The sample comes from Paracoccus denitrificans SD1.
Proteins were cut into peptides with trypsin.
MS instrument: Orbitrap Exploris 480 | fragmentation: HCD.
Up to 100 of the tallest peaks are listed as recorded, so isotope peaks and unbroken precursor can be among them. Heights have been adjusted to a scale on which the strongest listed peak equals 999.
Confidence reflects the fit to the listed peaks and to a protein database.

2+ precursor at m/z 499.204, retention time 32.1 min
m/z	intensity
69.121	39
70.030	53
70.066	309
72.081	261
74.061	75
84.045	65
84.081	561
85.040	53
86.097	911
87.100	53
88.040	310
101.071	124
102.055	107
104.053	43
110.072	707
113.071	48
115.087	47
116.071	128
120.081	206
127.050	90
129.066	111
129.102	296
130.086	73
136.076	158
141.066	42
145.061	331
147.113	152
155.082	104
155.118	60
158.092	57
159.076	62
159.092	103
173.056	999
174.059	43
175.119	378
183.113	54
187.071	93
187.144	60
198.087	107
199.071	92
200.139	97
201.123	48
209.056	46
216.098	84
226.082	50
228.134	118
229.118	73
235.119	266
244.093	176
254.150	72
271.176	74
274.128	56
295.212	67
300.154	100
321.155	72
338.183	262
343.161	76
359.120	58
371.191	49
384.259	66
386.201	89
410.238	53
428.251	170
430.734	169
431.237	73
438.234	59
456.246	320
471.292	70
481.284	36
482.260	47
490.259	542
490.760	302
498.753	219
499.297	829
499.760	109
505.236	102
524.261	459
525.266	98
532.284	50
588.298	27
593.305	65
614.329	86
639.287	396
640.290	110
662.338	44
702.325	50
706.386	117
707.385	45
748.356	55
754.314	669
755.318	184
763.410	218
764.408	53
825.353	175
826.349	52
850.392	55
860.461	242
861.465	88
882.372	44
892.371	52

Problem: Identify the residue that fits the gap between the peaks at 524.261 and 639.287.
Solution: The difference is 115.026, which corresponds to aspartate (D), residue mass 115.027.

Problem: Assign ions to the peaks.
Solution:
175.119 y1
338.183 y2
524.261 y3
639.287 y4
754.314 y5
825.353 y6
882.372 y7
173.056 b2
244.093 b3
359.120 b4
158.092 y1-NH3
321.155 y2-NH3
226.082 b3-H2O
88.040 a1
145.061 a2
216.098 a3
136.076 imm. Y
159.092 imm. W
174.059 b2 13C
525.266 y3 13C
640.290 y4 13C
755.318 y5 13C
826.349 y6 13C

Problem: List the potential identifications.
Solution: DGADDWYR (0.99)